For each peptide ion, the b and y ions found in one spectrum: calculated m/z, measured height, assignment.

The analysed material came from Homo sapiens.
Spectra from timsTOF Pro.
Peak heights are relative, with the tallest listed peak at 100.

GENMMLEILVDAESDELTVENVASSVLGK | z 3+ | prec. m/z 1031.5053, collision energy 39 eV
(301.114,42) <b3>, (432.155,46) <b4>, (503.319,41) <y5>, (551.809,53) <y11++>, (590.351,34) <y6>, (661.388,75) <y7>,
(676.279,39) <b6>, (723.396,56) <y14++>, (805.322,47) <b7>, (874.499,71) <y9>, (918.406,18) <b8>, (981.979,33) <y19++>,
(1003.542,32) <y10>, (1031.490,29) <b9>, (1031.513,100) <y20++>, (1102.610,45) <y11>, (1130.558,31) <b10>, (1203.658,5) <y12>,
(1245.585,26) <b11>

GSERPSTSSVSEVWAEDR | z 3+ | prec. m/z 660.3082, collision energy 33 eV
(290.146,52) <y2>, (490.226,100) <y4>, (602.776,19) <b12++>, (676.305,83) <y5>, (715.337,93) <b7>, (775.360,74) <y14++>,
(775.373,60) <y6>, (802.369,54) <b8>, (889.401,20) <b9>, (904.416,92) <y7>, (988.469,18) <b10>, (991.448,43) <y8>,
(1075.501,21) <b11>, (1204.544,10) <b12>

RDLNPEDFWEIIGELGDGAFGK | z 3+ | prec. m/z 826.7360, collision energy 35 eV
(351.203,29) <y3>, (475.733,69) <y10++>, (499.262,46) <b4>, (587.270,55) <b9++>, (594.288,48) <y6>, (651.310,63) <y7>,
(651.791,44) <b10++>, (708.333,44) <b11++>, (725.358,27) <b6>, (746.378,100) <y14++>, (764.394,40) <y8>, (764.875,54) <b12++>,
(793.386,56) <b13++>, (840.385,37) <b7>, (893.436,13) <y9>, (914.449,41) <b15++>, (950.458,38) <y10>, (987.453,41) <b8>,
(990.473,11) <y18++>, (1063.542,81) <y11>, (1173.532,18) <b9>, (1302.575,38) <b10>, (1415.659,37) <b11>

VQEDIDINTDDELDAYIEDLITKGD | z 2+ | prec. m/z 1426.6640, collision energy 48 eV
(319.161,97) <y3>, (420.209,45) <y4>, (533.293,37) <y5>, (646.377,100) <y6>, (700.315,59) <b6>, (761.404,65) <y7>,
(813.399,49) <b7>, (890.447,34) <y8>, (927.442,89) <b8>, (1003.531,18) <y9>, (1387.586,33) <b12>

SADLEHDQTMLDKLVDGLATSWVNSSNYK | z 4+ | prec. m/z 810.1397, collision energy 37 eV
(310.176,100) <y2>, (384.662,69) <b7++>, (387.187,47) <b4>, (406.201,75) <y7++>, (424.219,58) <y3>, (511.251,42) <y4>,
(598.283,25) <y5>, (653.289,50) <b6>, (712.326,49) <y6>, (768.316,69) <b7>, (799.380,7) <b14++>, (811.394,93) <y7>,
(896.374,33) <b8>, (934.938,53) <b17++>, (991.480,60) <b18++>, (997.422,34) <b9>, (997.474,39) <y8>, (1026.999,44) <b19++>,
(1077.523,47) <b20++>, (1084.506,37) <y9>, (1121.065,55) <y20++>, (1128.463,33) <b10>, (1241.547,19) <b11>

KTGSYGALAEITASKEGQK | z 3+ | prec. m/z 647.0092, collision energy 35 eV
(275.171,4) <y2>, (374.203,46) <b4>, (461.235,30) <y4>, (545.791,44) <y10++>, (581.309,36) <y11++>, (594.288,59) <b6>,
(596.814,100) <b12++>, (665.325,22) <b7>, (676.362,35) <y6>, (747.400,24) <y7>, (778.409,38) <b8>, (783.412,48) <y15++>,
(826.928,12) <y16++>, (848.447,50) <y8>, (849.446,51) <b9>, (961.531,22) <y9>, (978.489,62) <b10>, (1090.574,40) <y10>,
(1091.573,4) <b11>

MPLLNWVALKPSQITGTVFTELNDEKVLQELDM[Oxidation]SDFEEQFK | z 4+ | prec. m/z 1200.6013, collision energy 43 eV
(422.240,81) <y3>, (551.282,77) <y4>, (755.391,53) <b6>, (831.354,100) <y13++>, (846.979,63) <b15++>, (854.459,82) <b7>,
(925.496,64) <b8>, (942.420,73) <y7>, (1038.580,52) <b9>, (1123.512,9) <y18++>, (1237.076,37) <y20++>, (1291.515,45) <y10>,
(1404.599,34) <y11>

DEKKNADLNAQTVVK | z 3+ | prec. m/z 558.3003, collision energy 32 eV
(246.181,53) <y2>, (436.764,63) <y8++>, (446.297,20) <y4>, (457.733,100) <b8++>, (514.754,50) <b9++>, (550.273,50) <b10++>,
(574.356,27) <y5>, (615.310,52) <b5>, (645.393,30) <y6>, (664.826,51) <b12++>, (686.347,22) <b6>, (759.436,24) <y7>,
(801.374,35) <b7>, (872.520,6) <y8>, (1058.584,37) <y10>

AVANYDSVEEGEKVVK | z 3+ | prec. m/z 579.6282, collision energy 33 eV
(519.256,39) <b5>, (552.301,100) <y10++>, (602.387,43) <y5>, (659.409,70) <y6>, (691.346,42) <y12++>, (748.367,55) <y13++>,
(788.451,81) <y7>, (917.494,51) <y8>, (1218.621,34) <y11>

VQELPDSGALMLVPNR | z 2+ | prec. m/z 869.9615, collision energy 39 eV
(357.177,46) <b3>, (386.215,48) <y3>, (470.261,47) <b4>, (485.283,64) <y4>, (729.408,49) <y6>, (826.394,100) <b8>,
(897.431,46) <b9>, (913.529,16) <y8>, (1141.556,62) <b11>

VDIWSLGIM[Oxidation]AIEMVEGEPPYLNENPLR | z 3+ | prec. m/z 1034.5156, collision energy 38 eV
(328.187,9) <b3>, (385.256,56) <y3>, (514.266,54) <b4>, (601.298,40) <b5>, (606.822,100) <y10++>, (671.344,54) <y11++>,
(699.854,96) <y12++>, (714.382,52) <b6>, (742.384,38) <y6>, (764.376,68) <y13++>, (771.404,50) <b7>, (884.488,55) <b8>,
(1000.493,90) <y17++>, (1212.637,19) <y10>, (1215.644,51) <b11>, (1398.701,9) <y12>, (1475.727,24) <b13>

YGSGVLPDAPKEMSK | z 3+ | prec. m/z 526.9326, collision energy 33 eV
(221.092,74) <b2>, (360.191,60) <y6++>, (365.185,41) <y3>, (494.228,60) <y4>, (501.750,47) <y9++>, (558.292,48) <y10++>,
(577.298,60) <b6>, (622.323,52) <y5>, (719.376,100) <y6>, (790.413,57) <y7>, (905.440,58) <y8>, (1002.492,69) <y9>

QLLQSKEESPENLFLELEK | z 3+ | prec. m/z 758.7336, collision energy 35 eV
(242.150,72) <b2>, (355.234,80) <b3>, (389.239,56) <y3>, (518.282,34) <y4>, (522.272,61) <b9++>, (616.332,100) <y10++>,
(631.366,100) <y5>, (635.320,63) <b11++>, (659.848,84) <y11++>, (692.341,68) <b12++>, (748.883,68) <b13++>, (778.435,91) <y6>,
(827.462,29) <b7>, (852.938,32) <y14++>, (891.519,58) <y7>, (896.454,81) <y15++>, (956.505,50) <b8>, (960.483,68) <y16++>,
(1005.562,45) <y8>, (1017.026,67) <y17++>, (1043.537,42) <b9>, (1231.657,50) <y10>, (1318.689,60) <y11>

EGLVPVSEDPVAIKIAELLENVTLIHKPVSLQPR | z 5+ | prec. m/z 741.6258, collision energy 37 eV
(257.161,6) <y4++>, (300.155,91) <b3>, (399.224,72) <b4>, (400.230,29) <y3>, (496.277,62) <b5>, (513.314,45) <y4>,
(531.314,56) <y9++>, (587.856,100) <y10++>, (595.345,73) <b6>, (600.346,38) <y5>, (644.398,70) <y11++>, (694.922,69) <y12++>,
(744.456,45) <y13++>, (796.468,6) <y7>, (865.999,53) <y15++>, (922.541,36) <y16++>, (924.562,42) <y8>, (1023.499,30) <b10>,
(1043.605,46) <y18++>, (1061.621,34) <y9>, (1079.123,56) <y19++>, (1109.104,63) <b21++>, (1135.665,44) <y20++>, (1174.705,25) <y10>,
(1511.869,6) <y27++>